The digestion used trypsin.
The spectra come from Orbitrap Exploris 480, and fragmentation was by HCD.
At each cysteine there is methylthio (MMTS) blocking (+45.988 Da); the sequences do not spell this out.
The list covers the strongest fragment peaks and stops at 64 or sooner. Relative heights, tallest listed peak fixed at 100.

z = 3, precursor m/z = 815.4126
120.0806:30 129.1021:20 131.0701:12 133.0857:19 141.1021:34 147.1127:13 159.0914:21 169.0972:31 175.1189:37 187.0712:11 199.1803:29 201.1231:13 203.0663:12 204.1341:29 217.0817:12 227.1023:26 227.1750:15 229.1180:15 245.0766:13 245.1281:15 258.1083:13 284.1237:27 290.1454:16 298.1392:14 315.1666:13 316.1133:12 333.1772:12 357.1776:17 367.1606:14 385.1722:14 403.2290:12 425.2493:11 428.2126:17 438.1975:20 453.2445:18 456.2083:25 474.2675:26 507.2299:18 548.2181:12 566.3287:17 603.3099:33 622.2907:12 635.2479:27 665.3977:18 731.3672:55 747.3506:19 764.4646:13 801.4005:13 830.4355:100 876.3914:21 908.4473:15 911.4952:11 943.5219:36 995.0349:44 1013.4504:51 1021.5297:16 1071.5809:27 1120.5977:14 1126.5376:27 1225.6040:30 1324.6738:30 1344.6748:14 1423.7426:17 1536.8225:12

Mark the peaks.
175.12: y1 +R
290.15: y2 +D
403.23: y3 +L
474.27: y4 +A
603.31: y5 +E
731.37: y6 +Q
830.44: y7 +V
943.52: y8 +I
1071.58: y9 +Q
1344.67: y12 +GSE
227.18: b2 +LL
801.40: b8
199.18: a2
316.11: int(DEA)
357.18: int(VQE)
428.21: int(VQEA)

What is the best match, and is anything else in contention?
LLDEATSALDAGSEQIVQEALDR
Estimated confidence: probable, 90%

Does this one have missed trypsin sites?
None present.